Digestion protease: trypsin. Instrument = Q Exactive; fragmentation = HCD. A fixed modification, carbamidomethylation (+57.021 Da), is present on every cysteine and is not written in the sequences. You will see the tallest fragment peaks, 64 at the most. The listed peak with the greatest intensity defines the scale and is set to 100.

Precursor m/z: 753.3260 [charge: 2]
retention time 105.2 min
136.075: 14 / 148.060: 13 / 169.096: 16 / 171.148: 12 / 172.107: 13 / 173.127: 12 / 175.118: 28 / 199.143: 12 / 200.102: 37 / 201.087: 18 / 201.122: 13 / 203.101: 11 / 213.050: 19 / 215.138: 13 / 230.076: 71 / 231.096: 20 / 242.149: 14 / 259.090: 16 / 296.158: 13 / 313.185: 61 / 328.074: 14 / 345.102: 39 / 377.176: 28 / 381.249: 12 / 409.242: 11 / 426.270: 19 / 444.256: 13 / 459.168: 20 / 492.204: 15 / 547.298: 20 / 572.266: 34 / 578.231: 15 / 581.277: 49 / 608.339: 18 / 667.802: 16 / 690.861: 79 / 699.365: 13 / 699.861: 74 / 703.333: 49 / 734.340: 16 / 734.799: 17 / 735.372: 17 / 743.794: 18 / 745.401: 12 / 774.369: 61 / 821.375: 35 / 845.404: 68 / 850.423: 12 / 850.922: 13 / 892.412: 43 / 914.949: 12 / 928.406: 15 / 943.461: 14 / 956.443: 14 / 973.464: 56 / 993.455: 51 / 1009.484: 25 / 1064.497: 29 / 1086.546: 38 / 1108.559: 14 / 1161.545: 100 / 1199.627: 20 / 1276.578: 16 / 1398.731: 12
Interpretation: NDDPATASRPFDAE, 0.99
Elemental formula: C62H92N18O26
Monoisotopic mass: 1504.6430 Da
Error: -3.7 ppm
Backbone bonds with an ion: 9 of 13
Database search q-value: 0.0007
Termini: one end was not made by the enzyme
Order not shown by the fragments: N1-D2, P10-A13
Annotation: y1 (148.06), y6 (734.34), y7 (821.38), y8 (892.41), y9 (993.46), y10 (1064.50), y11 (1161.55), y11++ (581.28), y12 (1276.58), b2 (230.08), b3 (345.10), b9 (928.41), y2-H2O (201.09), y11-H2O++ (572.27), b2-NH3 (213.05), b3-NH3 (328.07)